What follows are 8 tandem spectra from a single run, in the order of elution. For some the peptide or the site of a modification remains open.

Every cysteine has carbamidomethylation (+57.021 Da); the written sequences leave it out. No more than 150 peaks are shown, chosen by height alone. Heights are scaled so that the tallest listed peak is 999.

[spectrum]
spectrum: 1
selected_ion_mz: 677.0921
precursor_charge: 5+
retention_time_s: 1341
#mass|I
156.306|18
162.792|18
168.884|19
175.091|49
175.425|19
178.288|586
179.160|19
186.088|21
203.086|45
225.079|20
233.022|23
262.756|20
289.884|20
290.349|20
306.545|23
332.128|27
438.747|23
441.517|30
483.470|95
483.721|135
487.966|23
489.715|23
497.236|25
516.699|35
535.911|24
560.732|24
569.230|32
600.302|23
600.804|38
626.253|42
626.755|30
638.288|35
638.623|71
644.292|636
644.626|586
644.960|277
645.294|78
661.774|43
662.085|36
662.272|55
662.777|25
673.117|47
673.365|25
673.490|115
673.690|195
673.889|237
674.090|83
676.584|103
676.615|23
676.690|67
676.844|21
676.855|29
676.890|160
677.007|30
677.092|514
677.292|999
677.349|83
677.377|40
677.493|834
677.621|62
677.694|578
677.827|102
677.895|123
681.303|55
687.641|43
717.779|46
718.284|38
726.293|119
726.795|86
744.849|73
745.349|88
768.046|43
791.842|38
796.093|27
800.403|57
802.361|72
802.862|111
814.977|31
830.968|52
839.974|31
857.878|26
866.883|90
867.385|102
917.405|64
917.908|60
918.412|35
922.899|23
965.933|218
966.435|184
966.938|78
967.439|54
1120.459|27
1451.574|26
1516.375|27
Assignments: a2 175.091, int(NA) 186.088, b2 203.086, b3 332.128, b9++ 569.230, y10++ 600.302, b10++ 626.253, b10++ 13C 626.755, y17+++ 644.292, y17+++ 13C 644.626, y17+++ 13C2 644.960, y17+++ 13C3 645.294, b11++ 661.774, b11++ 13C 662.272, b11++ 13C2 662.777, prec-H2O^5 673.490, prec-NH3^5 673.690, prec-NH3^5 13C 673.889, prec-NH3^5 13C2 674.090, prec^5 677.092, prec^5 13C 677.292, prec^5 13C2 677.493, prec^5 13C3 677.694, b12-NH3++ 717.779, b12-NH3++ 13C 718.284, b12++ 726.293, b12++ 13C 726.795, y13++ 744.849, y13++ 13C 745.349, y7 800.403, y14++ 802.361, y14++ 13C 802.862, y15-H2O++ 857.878, y15++ 866.883, y15++ 13C 867.385, y16++ 917.405, y16++ 13C 917.908, y16++ 13C2 918.412, y17++ 965.933, y17++ 13C 966.435, y17++ 13C2 966.938, y17++ 13C3 967.439, b12 1451.574
Sequence: MAEENKW(+31.99)TDNAEPTEDSSDYHVTTSQHAR
Certainty: very low, 35%

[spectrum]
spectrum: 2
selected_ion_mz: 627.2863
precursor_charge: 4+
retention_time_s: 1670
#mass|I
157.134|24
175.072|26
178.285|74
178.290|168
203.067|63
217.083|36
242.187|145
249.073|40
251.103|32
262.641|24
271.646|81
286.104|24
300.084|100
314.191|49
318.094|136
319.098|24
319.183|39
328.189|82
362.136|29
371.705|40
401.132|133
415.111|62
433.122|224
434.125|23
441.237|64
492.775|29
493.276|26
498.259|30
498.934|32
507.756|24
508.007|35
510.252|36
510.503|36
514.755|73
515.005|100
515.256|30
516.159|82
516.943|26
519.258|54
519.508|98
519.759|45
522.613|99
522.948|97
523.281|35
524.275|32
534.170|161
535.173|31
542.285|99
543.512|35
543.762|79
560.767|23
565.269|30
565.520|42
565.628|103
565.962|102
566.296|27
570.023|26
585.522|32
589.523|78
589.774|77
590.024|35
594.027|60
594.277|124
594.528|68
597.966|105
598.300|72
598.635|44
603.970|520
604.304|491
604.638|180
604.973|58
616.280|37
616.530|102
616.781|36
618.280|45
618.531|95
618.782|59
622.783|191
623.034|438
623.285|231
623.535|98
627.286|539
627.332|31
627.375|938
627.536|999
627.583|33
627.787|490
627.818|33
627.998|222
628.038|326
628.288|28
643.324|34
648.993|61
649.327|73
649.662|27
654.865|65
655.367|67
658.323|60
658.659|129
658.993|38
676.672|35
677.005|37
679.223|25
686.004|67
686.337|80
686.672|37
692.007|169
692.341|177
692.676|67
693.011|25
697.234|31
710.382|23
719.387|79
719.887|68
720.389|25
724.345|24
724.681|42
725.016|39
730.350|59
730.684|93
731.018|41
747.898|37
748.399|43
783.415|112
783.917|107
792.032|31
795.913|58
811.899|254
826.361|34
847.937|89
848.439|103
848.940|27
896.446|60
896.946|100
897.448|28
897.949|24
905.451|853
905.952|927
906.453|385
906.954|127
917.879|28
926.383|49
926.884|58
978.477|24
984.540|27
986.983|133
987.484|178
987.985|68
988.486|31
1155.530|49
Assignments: int(TD) 217.083, y2 249.073, b4-H2O++ 262.641, b4++ 271.646, int(TDS(-18.01)) 286.104, y3-H2O 300.084, y3 318.094, y3 13C 319.098, b5-H2O++ 319.183, b5++ 328.189, b6++ 371.705, int(TDS(-18.01)D) 401.132, y4-H2O 415.111, y4 433.122, y4 13C 434.125, b3 441.237, b9++ 492.775, b9++ 13C 493.276, b14+++ 498.934, y5-H2O 516.159, b15+++ 522.613, b15+++ 13C 522.948, b15+++ 13C2 523.281, b4-H2O 524.275, y5 534.170, y5 13C 535.173, b4 542.285, b16+++ 565.628, b16+++ 13C 565.962, b16+++ 13C2 566.296, b17+++ 603.970, b17+++ 13C 604.304, b17+++ 13C2 604.638, b17+++ 13C3 604.973, prec-H2O++++ 622.783, prec-NH3++++ 623.034, prec-NH3++++ 13C 623.285, prec-NH3++++ 13C2 623.535, prec++++ 627.286, a5 627.375, prec++++ 13C 627.536, prec++++ 13C2 627.787, prec++++ 13C3 628.038, b12++ 654.865, b5 655.367, b18+++ 658.323, b18+++ 13C 658.659, b18+++ 13C2 658.993, y6-H2O 679.223, b19+++ 692.007, b19+++ 13C 692.341, b19+++ 13C2 692.676, b19+++ 13C3 693.011, y6 697.234, b13-H2O++ 710.382, b13++ 719.387, b13++ 13C 719.887, b13++ 13C2 720.389, b20+++ 730.350, b20+++ 13C 730.684, b20+++ 13C2 731.018, b14++ 747.898, b14++ 13C 748.399, b15++ 783.415, b15++ 13C 783.917, b16++ 847.937, b16++ 13C 848.439, b16++ 13C2 848.940, b17-H2O++ 896.446, b17-NH3++ 896.946, b17-NH3++ 13C 897.448, b17-NH3++ 13C2 897.949, b17++ 905.451, b17++ 13C 905.952, b17++ 13C2 906.453, b17++ 13C3 906.954, y18++ 926.383, y18++ 13C 926.884, b9 984.540, b18++ 986.983, b18++ 13C 987.484, b18++ 13C2 987.985, b18++ 13C3 988.486
Sequence: RFHTLSGGKPQVEGAEDYTDS(-18.01)DD
Certainty: moderate, 70%
Alternative assignments: RFHTLSGGKPQVEGAEDYTDSD(-18.01)D, very low, 5%; RFHTLSGGKPQVEGAEDYTDSDD(-18.01), very low, 5%

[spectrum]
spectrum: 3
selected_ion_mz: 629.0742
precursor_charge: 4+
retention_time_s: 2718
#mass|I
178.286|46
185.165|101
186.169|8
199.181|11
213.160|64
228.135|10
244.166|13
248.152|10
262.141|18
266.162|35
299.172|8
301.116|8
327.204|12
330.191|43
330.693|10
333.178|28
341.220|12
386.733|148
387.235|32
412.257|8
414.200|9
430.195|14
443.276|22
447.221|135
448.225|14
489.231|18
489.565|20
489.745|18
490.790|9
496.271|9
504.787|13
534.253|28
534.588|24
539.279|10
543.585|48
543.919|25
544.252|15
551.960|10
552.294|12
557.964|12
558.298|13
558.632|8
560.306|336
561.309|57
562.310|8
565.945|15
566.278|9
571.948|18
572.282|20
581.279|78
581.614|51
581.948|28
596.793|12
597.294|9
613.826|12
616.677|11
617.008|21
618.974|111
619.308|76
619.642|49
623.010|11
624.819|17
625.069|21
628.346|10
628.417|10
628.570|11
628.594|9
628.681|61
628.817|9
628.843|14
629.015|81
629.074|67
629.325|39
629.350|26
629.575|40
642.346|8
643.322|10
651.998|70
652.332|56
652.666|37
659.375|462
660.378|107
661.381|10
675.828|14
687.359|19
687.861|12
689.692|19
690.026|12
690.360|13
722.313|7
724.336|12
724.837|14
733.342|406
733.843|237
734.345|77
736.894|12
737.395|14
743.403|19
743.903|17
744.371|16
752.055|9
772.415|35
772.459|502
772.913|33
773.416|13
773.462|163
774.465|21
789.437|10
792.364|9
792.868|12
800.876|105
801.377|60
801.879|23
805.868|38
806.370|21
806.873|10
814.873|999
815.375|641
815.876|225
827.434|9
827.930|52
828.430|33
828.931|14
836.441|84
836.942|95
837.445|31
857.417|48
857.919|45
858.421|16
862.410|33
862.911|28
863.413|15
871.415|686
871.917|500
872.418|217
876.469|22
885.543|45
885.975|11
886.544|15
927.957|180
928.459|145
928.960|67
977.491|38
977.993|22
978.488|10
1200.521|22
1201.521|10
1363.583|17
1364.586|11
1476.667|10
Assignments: int(IV-CO) 185.165, int(IV-CO) 13C 186.169, int(IV) 213.160, int(LN) 228.135, b2-H2O 248.152, y2 262.141, b2 266.162, int(LNA) 299.172, int(NAD) 301.116, int(VLN) 327.204, y6++ 330.191, y6++ 13C 330.693, y3 333.178, y7++ 386.733, y7++ 13C 387.235, int(LNAD) 414.200, y4-NH3 430.195, y8++ 443.276, y4 447.221, y4 13C 448.225, b13+++ 489.231, b13+++ 13C 489.565, b8++ 489.745, b9++ 539.279, b14+++ 543.585, b14+++ 13C 543.919, b14+++ 13C2 544.252, y5 560.306, y5 13C 561.309, y5 13C2 562.310, b15+++ 581.279, b15+++ 13C 581.614, b15+++ 13C2 581.948, b10++ 596.793, b10++ 13C 597.294, b16+++ 618.974, b16+++ 13C 619.308, b16+++ 13C2 619.642, prec-NH3++++ 624.819, prec-NH3++++ 13C 625.069, prec++++ 629.074, prec++++ 13C 629.325, prec++++ 13C2 629.575, y6-NH3 642.346, b5 643.322, b17+++ 651.998, b17+++ 13C 652.332, b17+++ 13C2 652.666, y6 659.375, y6 13C 660.378, y6 13C2 661.381, b12++ 675.828, b18+++ 689.692, b18+++ 13C 690.026, b18+++ 13C2 690.360, b13-H2O++ 724.336, b13-H2O++ 13C 724.837, b13++ 733.342, b13++ 13C 733.843, b13++ 13C2 734.345, b6 744.371, y7 772.459, y7 13C 773.462, y7 13C2 774.465, b14-H2O++ 805.868, b14-H2O++ 13C 806.370, b14-H2O++ 13C2 806.873, b14++ 814.873, b14++ 13C 815.375, b14++ 13C2 815.876, y15-H2O++ 827.930, y15-H2O++ 13C 828.430, y15-H2O++ 13C2 828.931, b15-H2O++ 862.410, b15-H2O++ 13C 862.911, b15-H2O++ 13C2 863.413, b15++ 871.415, b15++ 13C 871.917, b15++ 13C2 872.418, y8 885.543, y8 13C 886.544, b16++ 927.957, b16++ 13C 928.459, b16++ 13C2 928.960, b17++ 977.491, b17++ 13C 977.993, b17++ 13C2 978.488
Sequence: HKAE(+14.02)YTPHVDTGDYIIVLNADK
Certainty: high, 85%

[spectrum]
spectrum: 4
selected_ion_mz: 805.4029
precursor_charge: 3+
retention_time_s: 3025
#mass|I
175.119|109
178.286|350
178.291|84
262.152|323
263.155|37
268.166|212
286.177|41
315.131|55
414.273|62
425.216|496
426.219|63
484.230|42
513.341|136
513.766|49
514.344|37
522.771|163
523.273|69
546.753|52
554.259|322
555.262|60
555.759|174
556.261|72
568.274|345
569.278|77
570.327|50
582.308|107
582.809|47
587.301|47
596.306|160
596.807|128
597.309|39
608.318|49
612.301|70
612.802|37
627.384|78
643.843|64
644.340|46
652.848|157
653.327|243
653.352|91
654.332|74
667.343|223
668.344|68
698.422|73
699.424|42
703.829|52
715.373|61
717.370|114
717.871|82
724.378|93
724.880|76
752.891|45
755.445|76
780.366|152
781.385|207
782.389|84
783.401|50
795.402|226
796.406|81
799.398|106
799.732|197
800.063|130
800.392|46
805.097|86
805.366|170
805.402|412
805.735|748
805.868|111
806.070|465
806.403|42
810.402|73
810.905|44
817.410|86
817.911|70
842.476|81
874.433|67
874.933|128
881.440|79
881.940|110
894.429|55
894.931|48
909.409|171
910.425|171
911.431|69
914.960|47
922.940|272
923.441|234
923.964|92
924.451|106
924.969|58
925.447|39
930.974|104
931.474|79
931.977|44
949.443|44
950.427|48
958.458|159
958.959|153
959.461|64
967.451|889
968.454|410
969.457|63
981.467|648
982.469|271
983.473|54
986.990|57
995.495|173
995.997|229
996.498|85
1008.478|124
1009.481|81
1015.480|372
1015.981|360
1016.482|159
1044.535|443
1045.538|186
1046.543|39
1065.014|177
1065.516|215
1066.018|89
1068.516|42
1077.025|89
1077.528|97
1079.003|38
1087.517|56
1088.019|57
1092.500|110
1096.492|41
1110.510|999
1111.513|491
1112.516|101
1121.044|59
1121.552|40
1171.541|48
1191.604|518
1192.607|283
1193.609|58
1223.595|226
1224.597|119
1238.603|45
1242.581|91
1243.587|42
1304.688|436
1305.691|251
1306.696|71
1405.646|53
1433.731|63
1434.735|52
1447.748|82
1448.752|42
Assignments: y1 175.119, y2 262.152, y2 13C 263.155, int(ATI-H2O) 268.166, int(ATI) 286.177, int(GEQ) 315.131, b4 414.273, y3 425.216, y3 13C 426.219, y8++ 484.230, b5 513.341, b11-H2O++ 513.766, b5 13C 514.344, b11++ 522.771, b11++ 13C 523.273, y9-H2O++ 546.753, y4 554.259, y4 13C 555.262, y9++ 555.759, y9++ 13C 556.261, b12-H2O++ 587.301, b12++ 596.306, b12++ 13C 596.807, b12++ 13C2 597.309, y10++ 612.301, y10++ 13C 612.802, b6 627.384, b13-H2O++ 643.843, b13-H2O++ 13C 644.340, b13++ 652.848, y5 653.327, b13++ 13C 653.352, y5 13C 654.332, b7 698.422, b7 13C 699.424, b14-H2O++ 715.373, b14++ 724.378, b14++ 13C 724.880, b15++ 752.891, b8 755.445, y6 781.385, y6 13C 782.389, prec-H2O+++ 799.398, prec-NH3+++ 799.732, prec-NH3+++ 13C 800.063, prec-NH3+++ 13C2 800.392, prec+++ 805.402, prec+++ 13C 805.735, prec+++ 13C2 806.070, prec+++ 13C3 806.403, b16++ 817.410, b16++ 13C 817.911, b9 842.476, b17++ 881.440, b17++ 13C 881.940, y7 910.425, y7 13C 911.431, b18++ 930.974, b18++ 13C 931.474, b18++ 13C2 931.977, y8-H2O 949.443, y8-NH3 950.427, y8 967.451, y8 13C 968.454, y8 13C2 969.457, b19-NH3++ 986.990, b19++ 995.495, b19++ 13C 995.997, b19++ 13C2 996.498, b11 1044.535, b11 13C 1045.538, b11 13C2 1046.543, b20-NH3++ 1068.516, b20++ 1077.025, b20++ 13C 1077.528, y9-H2O 1092.500, y9 1110.510, y9 13C 1111.513, y9 13C2 1112.516, b12 1191.604, b12 13C 1192.607, b12 13C2 1193.609, y10 1223.595, y10 13C 1224.597, b13 1304.688, b13 13C 1305.691, b13 13C2 1306.696, b14 1447.748, b14 13C 1448.752
Sequence: KATIVNAGSSDFLE(+14.02)GEQVEYSR
Certainty: high, 90%

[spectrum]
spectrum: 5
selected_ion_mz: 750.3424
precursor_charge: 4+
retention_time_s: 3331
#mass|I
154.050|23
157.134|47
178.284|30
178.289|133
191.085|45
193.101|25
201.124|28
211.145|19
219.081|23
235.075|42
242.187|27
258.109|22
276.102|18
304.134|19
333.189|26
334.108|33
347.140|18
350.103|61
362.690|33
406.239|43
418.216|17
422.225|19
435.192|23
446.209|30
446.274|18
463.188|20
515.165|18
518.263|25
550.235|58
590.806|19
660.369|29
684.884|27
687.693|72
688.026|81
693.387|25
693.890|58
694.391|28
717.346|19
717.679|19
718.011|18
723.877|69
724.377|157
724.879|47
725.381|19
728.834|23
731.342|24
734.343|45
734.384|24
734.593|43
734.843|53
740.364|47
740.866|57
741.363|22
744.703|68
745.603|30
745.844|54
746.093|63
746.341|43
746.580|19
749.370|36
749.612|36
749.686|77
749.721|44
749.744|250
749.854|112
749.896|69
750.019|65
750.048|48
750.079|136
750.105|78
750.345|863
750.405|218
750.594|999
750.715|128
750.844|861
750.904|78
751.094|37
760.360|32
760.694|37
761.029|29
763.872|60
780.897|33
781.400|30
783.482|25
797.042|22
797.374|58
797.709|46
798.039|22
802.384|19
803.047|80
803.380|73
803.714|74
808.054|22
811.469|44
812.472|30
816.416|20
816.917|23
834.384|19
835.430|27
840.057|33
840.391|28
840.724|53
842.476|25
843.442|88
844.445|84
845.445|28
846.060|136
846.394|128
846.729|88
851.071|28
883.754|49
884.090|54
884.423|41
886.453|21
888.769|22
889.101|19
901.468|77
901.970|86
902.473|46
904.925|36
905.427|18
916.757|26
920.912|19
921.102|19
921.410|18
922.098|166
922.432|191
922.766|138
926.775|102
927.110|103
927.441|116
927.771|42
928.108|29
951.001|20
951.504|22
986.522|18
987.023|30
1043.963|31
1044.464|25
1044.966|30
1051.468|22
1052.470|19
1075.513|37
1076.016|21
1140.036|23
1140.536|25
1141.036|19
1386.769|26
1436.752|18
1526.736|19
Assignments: b2 235.075, b3 350.103, y7++ 418.216, a4 435.192, b4 463.188, y17+++ 717.346, y17+++ 13C 717.679, y17+++ 13C2 718.011, prec-CH4SO++++ 734.343, y6 734.384, prec-CH4SO++++ 13C 734.593, prec-CH4SO++++ 13C2 734.843, prec-H2O++++ 745.844, prec-NH3++++ 746.093, prec-NH3++++ 13C 746.341, prec++++ 750.345, prec++++ 13C 750.594, prec++++ 13C2 750.844, prec++++ 13C3 751.094, y18+++ 760.360, y18+++ 13C 760.694, y18+++ 13C2 761.029, y19+++ 803.047, y19+++ 13C 803.380, y19+++ 13C2 803.714, y7 835.430, y20+++ 846.060, y20+++ 13C 846.394, y20+++ 13C2 846.729, y21+++ 883.754, y21+++ 13C 884.090, y21+++ 13C2 884.423, y22+++ 922.098, y22+++ 13C 922.432, y22+++ 13C2 922.766, y17++ 1075.513, y17++ 13C 1076.016, y18++ 1140.036, y18++ 13C 1140.536, y18++ 13C2 1141.036
Sequence: SM(+15.99)DLEQECEQLREELNE(+14.02)TNSETKR
Certainty: very low, 10%
Alternative assignments: SM(+15.99)DLEQECEQLREE(+14.02)LNETNSETKR, very low, 10%; SM(+15.99)DLEQECE(+14.02)QLREELNETNSETKR, very low, 10%; SM(+15.99)DLEQECEQLRE(+14.02)ELNETNSETKR, very low, 10%

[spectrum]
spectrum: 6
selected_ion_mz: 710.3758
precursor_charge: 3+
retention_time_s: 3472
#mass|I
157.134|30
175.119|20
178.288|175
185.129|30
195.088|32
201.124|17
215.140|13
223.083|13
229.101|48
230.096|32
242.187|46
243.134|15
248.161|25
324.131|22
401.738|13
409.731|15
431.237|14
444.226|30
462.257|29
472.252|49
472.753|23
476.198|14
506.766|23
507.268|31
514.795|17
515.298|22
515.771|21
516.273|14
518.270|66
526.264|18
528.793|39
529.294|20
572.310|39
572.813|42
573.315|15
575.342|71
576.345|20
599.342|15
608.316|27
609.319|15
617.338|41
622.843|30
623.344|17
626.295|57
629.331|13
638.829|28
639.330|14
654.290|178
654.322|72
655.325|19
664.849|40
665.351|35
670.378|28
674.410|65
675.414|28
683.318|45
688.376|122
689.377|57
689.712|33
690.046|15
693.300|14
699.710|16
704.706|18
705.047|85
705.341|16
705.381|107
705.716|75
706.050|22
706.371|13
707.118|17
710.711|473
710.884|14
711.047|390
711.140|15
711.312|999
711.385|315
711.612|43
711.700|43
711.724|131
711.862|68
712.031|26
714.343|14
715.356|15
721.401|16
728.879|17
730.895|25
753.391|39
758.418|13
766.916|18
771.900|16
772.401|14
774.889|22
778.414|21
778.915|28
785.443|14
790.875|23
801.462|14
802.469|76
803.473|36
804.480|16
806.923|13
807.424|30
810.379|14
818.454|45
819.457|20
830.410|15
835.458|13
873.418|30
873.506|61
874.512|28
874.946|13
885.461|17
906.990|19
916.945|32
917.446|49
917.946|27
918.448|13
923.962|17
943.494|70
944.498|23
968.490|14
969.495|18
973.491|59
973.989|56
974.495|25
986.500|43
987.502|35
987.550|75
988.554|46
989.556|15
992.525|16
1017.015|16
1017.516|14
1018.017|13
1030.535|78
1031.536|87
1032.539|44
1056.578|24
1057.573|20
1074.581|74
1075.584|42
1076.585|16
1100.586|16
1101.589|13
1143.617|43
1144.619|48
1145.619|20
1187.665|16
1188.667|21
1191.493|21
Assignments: y1 175.119, y7++ 409.731, y9-H2O++ 506.766, y4 507.268, y9++ 515.771, y9++ 13C 516.273, y10++ 572.310, y10++ 13C 572.813, y10++ 13C2 573.315, y5 608.316, y5 13C 609.319, prec-NH3+++ 704.706, y6 721.401, y15++ 806.923, y7 818.454, y7 13C 819.457, b9 873.418, b10-H2O 968.490, b19-NH3++ 969.495, b10 986.500, b10 13C 987.502, y9 1030.535, y9 13C 1031.536, y9 13C2 1032.539, y10 1143.617, y10 13C 1144.619, y10 13C2 1145.619
Sequence: GLM(+15.99)AKPDGSIIET(-18.01)PITANFR
Certainty: very low, 20%
Alternative assignments: GLM(+15.99)AKPDGSIIE(-18.01)TPITANFR, very low, 15%

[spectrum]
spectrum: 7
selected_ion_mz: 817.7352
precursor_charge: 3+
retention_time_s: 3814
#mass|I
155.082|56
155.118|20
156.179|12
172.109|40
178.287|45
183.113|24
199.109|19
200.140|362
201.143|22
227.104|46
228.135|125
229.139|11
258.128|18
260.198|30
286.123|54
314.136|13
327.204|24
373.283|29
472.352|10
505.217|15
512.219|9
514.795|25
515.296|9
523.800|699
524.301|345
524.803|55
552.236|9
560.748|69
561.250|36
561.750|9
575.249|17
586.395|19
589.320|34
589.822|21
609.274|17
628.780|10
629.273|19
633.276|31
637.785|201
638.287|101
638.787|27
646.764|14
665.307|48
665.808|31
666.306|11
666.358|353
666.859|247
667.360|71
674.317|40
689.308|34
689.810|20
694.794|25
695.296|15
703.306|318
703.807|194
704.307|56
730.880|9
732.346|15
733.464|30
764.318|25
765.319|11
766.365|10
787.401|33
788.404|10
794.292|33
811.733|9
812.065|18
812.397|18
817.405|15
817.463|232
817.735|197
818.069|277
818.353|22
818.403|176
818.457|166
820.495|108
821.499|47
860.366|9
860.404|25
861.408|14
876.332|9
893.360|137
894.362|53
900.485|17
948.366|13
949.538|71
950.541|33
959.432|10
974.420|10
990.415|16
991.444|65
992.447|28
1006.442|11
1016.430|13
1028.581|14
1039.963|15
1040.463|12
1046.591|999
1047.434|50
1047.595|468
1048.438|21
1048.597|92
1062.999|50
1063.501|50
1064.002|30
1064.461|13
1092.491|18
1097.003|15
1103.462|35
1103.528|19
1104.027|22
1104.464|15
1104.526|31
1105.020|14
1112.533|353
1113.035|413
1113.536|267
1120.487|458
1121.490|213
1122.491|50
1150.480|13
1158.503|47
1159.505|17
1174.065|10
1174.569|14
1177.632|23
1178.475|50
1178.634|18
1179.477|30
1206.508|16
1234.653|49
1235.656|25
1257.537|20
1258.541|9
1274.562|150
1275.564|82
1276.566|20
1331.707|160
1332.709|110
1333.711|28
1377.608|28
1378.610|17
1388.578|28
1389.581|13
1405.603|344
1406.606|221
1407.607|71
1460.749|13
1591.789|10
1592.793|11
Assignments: int(PG) 155.082, int(EP-CO) 199.109, a2 200.140, a2 13C 201.143, int(EP) 227.104, b2 228.135, b2 13C 229.139, y2 260.198, int(PGM) 286.123, int(PES) 314.136, b3 327.204, y3 373.283, y4 472.352, int(PGMPE) 512.219, y9-H2O++ 514.795, y9-H2O++ 13C 515.296, y9++ 523.800, y9++ 13C 524.301, y9++ 13C2 524.803, b10-NH3++ 552.236, b10++ 560.748, b10++ 13C 561.250, b10++ 13C2 561.750, int(PESFN) 575.249, y5 586.395, y10++ 589.320, y10++ 13C 589.822, b11++ 609.274, b12-H2O++ 628.780, b12-NH3++ 629.273, b12++ 637.785, b12++ 13C 638.287, b12++ 13C2 638.787, y12++ 666.358, y12++ 13C 666.859, y12++ 13C2 667.360, int(PESFNV) 674.317, b13-NH3++ 694.794, b13-NH3++ 13C 695.296, b13++ 703.306, b13++ 13C 703.807, b13++ 13C2 704.307, y13++ 730.880, b7 732.346, y6 733.464, y14-H2O++ 787.401, prec-H2O+++ 811.733, prec-NH3+++ 812.065, prec-NH3+++ 13C 812.397, prec+++ 817.735, prec+++ 13C 818.069, prec+++ 13C2 818.403, y7 820.495, y7 13C 821.499, b8 860.404, b8 13C 861.408, y8 949.538, y8 13C 950.541, b9-NH3 974.420, b9 991.444, b9 13C 992.447, y9-H2O 1028.581, b19++ 1039.963, b19++ 13C 1040.463, y9 1046.591, y9 13C 1047.595, y9 13C2 1048.597, y19++ 1062.999, y19++ 13C 1063.501, y19++ 13C2 1064.002, a10 1092.491, b10-NH3 1103.462, y20-H2O++ 1103.528, y20-H2O++ 13C 1104.027, b10-NH3 13C 1104.464, y20-H2O++ 13C2 1104.526, y20-H2O++ 13C3 1105.020, y20++ 1112.533, y20++ 13C 1113.035, y20++ 13C2 1113.536, b10 1120.487, b10 13C 1121.490, b10 13C2 1122.491, y10 1177.632, y10 13C 1178.634, y11 1234.653, y11 13C 1235.656, b12-NH3 1257.537, b12-NH3 13C 1258.541, b12 1274.562, b12 13C 1275.564, b12 13C2 1276.566, y12 1331.707, y12 13C 1332.709, y12 13C2 1333.711, a13 1377.608, a13 13C 1378.610, b13-NH3 1388.578, b13-NH3 13C 1389.581, b13 1405.603, b13 13C 1406.606, b13 13C2 1407.607, y13 1460.749, y14 1591.789, y14 13C 1592.793
Sequence: NIVD(-18.01)GNHQMEPGMPESFNVLLK
Certainty: high, 85%

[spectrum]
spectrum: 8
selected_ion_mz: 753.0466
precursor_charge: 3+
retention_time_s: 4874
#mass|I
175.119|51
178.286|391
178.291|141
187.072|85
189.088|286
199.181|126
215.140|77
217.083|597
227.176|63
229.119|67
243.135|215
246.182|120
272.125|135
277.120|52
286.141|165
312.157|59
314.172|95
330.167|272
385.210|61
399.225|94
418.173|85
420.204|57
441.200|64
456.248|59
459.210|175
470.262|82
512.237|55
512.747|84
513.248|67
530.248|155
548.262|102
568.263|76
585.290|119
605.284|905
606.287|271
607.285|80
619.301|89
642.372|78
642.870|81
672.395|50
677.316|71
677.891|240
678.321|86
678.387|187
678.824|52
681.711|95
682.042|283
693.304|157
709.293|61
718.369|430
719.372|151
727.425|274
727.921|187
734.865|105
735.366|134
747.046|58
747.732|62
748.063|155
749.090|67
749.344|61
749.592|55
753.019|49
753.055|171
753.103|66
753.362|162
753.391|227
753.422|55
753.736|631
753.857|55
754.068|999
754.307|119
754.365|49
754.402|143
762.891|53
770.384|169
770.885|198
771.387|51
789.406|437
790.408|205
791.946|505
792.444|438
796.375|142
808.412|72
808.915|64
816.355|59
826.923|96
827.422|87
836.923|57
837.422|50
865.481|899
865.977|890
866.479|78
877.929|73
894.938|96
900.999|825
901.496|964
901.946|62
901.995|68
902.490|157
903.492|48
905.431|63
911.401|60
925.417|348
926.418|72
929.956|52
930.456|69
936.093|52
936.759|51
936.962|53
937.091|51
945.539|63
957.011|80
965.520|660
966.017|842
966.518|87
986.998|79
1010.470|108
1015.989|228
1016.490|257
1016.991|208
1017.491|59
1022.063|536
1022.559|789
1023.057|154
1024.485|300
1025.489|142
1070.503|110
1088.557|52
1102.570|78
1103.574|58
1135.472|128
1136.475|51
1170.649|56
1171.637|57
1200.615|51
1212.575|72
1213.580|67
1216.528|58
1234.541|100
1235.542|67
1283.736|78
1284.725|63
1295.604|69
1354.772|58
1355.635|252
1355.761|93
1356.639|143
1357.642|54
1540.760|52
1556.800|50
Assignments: no ion series assigned
Sequence: unknown

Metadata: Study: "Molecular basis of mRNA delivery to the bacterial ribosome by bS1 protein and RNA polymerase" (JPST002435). Sample organism: Escherichia coli. Digestion of the proteins employed trypsin. Instrument: Orbitrap Fusion Lumos; fragmentation: HCD.